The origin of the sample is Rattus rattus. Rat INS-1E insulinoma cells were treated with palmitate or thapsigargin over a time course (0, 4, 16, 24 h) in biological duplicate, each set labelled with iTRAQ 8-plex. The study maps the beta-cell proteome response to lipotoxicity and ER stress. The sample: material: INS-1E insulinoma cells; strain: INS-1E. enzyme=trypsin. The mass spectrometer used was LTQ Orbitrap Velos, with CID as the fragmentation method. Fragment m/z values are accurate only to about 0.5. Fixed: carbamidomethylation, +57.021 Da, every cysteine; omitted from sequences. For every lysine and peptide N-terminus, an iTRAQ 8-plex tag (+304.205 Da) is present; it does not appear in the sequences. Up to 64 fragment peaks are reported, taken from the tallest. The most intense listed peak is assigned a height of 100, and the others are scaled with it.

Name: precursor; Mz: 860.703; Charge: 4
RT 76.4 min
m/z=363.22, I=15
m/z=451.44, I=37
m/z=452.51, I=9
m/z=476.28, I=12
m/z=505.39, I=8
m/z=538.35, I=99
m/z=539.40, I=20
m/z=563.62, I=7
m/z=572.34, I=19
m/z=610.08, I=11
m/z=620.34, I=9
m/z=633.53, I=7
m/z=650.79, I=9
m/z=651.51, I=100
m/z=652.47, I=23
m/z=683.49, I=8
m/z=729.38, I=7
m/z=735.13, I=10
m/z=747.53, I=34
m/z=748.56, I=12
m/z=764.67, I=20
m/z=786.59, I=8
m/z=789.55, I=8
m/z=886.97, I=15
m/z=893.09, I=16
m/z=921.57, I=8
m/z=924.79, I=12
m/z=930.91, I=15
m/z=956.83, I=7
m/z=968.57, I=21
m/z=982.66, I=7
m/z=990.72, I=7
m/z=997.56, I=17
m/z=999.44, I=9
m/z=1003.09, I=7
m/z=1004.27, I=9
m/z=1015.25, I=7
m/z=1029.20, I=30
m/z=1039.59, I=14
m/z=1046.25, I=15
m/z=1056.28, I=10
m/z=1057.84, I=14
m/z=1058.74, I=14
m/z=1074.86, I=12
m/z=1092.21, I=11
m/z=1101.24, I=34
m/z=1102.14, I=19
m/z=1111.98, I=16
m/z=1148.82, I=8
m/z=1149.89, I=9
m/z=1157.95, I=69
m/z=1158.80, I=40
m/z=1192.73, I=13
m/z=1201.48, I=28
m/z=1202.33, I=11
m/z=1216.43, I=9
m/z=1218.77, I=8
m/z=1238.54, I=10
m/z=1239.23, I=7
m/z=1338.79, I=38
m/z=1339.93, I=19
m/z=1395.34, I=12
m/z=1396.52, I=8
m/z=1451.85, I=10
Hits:
1) APVPTGEVYFADSFDRGSLSGW[+31.9898]ILSK - 0.90
Theoretical neutral mass: 3438.7921 Da
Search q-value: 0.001
Measured neutral mass: 3438.783 Da
Assignments:
m/z 451.44: y1
m/z 452.51: y1 13C
m/z 538.35: y2
m/z 539.40: y2 13C
m/z 572.34: b3
m/z 610.08: b9^2+
m/z 620.34: y8^2+
m/z 633.53: y3-H2O
m/z 651.51: y3
m/z 652.47: y3 13C
m/z 747.53: y4-NH3
m/z 748.56: y4-NH3 13C
m/z 764.67: y4
m/z 924.79: y22^3+
m/z 982.66: y5
m/z 1029.20: b16^2+
m/z 1039.59: y6
m/z 1057.84: b17^2+
m/z 1092.21: b18-H2O^2+
m/z 1101.24: b18^2+
m/z 1111.98: y17^2+
m/z 1148.82: b19-H2O^2+
m/z 1157.95: b19^2+
m/z 1201.48: b20^2+
m/z 1218.77: b9
m/z 1338.79: b22^2+
m/z 1395.34: b23^2+
m/z 1451.85: b24^2+